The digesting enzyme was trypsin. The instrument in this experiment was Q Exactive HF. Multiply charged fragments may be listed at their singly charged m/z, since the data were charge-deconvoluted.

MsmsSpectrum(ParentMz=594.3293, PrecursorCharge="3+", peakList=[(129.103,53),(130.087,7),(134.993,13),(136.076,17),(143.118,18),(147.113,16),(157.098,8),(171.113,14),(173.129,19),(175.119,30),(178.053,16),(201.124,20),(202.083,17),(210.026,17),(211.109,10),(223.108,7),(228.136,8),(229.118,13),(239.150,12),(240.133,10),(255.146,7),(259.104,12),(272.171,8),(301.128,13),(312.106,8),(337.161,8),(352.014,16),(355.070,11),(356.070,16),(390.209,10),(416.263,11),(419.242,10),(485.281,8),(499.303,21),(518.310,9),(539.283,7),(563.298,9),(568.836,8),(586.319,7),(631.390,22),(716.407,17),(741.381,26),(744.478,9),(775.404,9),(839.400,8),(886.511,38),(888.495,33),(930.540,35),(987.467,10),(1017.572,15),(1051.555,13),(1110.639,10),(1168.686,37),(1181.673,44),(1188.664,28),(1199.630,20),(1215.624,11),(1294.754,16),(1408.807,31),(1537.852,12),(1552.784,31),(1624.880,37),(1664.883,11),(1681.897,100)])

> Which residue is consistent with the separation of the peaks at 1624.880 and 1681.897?
Here the gap is 57.017, a match for glycine (G) with its residue mass of 57.021.

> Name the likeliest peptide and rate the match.
VGSENLAVLRPNDQLR 0.99

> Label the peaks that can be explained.
1681.90 (y15), 129.10 (a2), 1181.67 (y10), 1624.88 (y14), 1408.81 (y12), 175.12 (y1), 1294.75 (y11), 1537.85 (y13), 416.26 (y3), 1664.88 (y15-NH3), 1110.64 (y9), 157.10 (b2)

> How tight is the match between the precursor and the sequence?
Computed m/z 594.3270, giving +3.9 ppm error.

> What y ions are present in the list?
y1, y3, y9, y10, y11, y12, y13, y14 and y15.

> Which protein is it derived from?
ADP-ribosylation factor-binding protein GGA1 (GGA1, Q06336, Saccharomyces cerevisiae), residues 167 to 182.

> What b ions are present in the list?
b2.